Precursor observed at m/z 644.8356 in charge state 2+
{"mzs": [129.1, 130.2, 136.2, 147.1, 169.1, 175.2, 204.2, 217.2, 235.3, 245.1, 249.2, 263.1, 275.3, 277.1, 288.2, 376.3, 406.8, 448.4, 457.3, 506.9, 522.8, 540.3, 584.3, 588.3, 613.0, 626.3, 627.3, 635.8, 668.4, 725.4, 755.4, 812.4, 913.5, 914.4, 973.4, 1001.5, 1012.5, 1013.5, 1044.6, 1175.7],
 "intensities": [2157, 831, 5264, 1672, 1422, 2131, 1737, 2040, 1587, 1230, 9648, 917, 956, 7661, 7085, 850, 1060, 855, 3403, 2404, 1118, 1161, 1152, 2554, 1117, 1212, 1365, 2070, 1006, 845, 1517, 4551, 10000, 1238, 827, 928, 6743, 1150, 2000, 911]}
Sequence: IYVTGSQHDIR
Posterior probability: 99%
Modified residues: none; Precursor mass error: -0.4 ppm; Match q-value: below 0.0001
Peak annotations:
175.2  y1
288.2  y2
540.3  y4
668.4  y5
755.4  y6
812.4  y7
406.8  y7 2+
913.5  y8
457.3  y8 2+
1012.5  y9
506.9  y9 2+
1175.7  y10
588.3  y10 2+
277.1  b2
376.3  b3
1001.5  b9
448.4  y8-H2O 2+
249.2  a2
635.8  precursor-H2O 2+
136.2  Y immonium
914.4  y8 M+1
1013.5  y9 M+1

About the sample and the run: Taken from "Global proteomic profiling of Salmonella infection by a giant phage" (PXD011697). Sample origin: Salmonella phage SPN3US. Cells pelleted, boiled in SDS buffer, separated on 12% SDS-PAGE, each lane cut into six slices, reduced (TCEP), alkylated (iodoacetamide), trypsin digested in gel; HPLC-ESI-MS/MS on Orbitrap Fusion Lumos. Conditions of this sample: material: cells; medium: M9CA medium with glucose. Proteins were cut into peptides with trypsin. Mass spectrometer used: Orbitrap Fusion Lumos. MS2 resolution: low (0.5 m/z tolerance).